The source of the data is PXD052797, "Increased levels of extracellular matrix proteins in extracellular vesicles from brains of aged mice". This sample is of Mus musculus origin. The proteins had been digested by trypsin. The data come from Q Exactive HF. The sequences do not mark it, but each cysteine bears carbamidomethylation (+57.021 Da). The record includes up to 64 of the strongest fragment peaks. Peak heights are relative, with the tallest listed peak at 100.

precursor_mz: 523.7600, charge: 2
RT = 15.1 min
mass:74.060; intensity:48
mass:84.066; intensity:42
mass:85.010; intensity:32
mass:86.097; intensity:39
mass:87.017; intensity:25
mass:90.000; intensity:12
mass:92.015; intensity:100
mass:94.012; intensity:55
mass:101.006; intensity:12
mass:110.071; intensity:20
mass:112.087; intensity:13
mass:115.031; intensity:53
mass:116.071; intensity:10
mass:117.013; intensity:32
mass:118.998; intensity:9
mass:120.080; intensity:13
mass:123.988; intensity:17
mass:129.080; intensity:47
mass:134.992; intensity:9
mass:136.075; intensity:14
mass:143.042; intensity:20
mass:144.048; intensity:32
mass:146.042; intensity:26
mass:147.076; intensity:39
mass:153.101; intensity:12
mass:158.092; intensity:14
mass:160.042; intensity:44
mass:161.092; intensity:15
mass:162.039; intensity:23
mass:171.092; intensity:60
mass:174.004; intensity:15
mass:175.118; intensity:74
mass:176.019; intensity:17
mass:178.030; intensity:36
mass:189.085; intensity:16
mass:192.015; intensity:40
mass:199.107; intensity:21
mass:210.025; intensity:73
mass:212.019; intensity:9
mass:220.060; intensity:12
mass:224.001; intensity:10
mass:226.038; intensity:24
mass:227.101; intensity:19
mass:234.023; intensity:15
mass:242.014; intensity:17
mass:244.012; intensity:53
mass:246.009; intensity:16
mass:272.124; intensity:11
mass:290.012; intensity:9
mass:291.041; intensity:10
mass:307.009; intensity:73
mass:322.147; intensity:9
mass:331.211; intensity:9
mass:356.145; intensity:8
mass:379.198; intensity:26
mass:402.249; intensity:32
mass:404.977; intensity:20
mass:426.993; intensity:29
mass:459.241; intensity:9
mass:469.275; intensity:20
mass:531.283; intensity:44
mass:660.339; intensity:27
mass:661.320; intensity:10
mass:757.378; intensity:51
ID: TSTPEEAGVR [very strong]
Mods: none; Elemental formula: C42H71N13O18; Theoretical neutral mass: 1045.5040 Da; Precursor error: +1.4 ppm; Matched intensity: 22%; Bonds covered: 7 of 9; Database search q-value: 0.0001
Fragment assignments:
- 74.060: a1
- 112.087: immonium R-NH3
- 158.092: y1-NH3
- 161.092: a2
- 175.118: y1
- 189.085: b2
- 272.124: b3-H2O
- 331.211: y3
- 356.145: internal-PEE
- 379.198: y7(2+)
- 402.249: y4
- 531.283: y5
- 660.339: y6
- 757.378: y7